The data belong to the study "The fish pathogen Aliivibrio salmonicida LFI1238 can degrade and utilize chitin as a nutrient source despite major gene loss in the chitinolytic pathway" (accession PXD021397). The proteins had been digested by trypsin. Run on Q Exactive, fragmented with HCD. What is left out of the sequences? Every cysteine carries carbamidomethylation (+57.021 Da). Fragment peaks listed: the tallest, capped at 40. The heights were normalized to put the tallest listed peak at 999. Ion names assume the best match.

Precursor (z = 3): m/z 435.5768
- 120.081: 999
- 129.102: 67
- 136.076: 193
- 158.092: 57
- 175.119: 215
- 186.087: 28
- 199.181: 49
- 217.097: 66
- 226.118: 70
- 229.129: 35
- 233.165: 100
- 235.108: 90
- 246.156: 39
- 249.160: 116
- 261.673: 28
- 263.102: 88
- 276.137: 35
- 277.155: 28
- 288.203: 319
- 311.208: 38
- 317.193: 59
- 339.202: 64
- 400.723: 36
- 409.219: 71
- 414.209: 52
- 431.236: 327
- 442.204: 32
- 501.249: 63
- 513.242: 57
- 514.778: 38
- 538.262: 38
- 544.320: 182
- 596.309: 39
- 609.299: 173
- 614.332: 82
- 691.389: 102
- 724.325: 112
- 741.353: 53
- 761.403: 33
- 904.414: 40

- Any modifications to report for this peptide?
  Yes, as follows: oxidation on M1.

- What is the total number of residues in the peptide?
  It has 12 residues.

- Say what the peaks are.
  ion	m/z
y_1	175.119
y_2	246.156
y_3	317.193
y_4	431.236
y_5	544.320
y_6	691.389
b_2	276.137
b_5	501.249
b_6	614.332
b_7	761.403
y_1-NH3	158.092
y_2-NH3	229.129
y_4-NH3	414.209
int NA	186.087
int PGA	226.118
int PGAI	339.202
imm F	120.081

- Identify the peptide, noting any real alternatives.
  M[+15.9949]KPGAIFINAAR [0.99]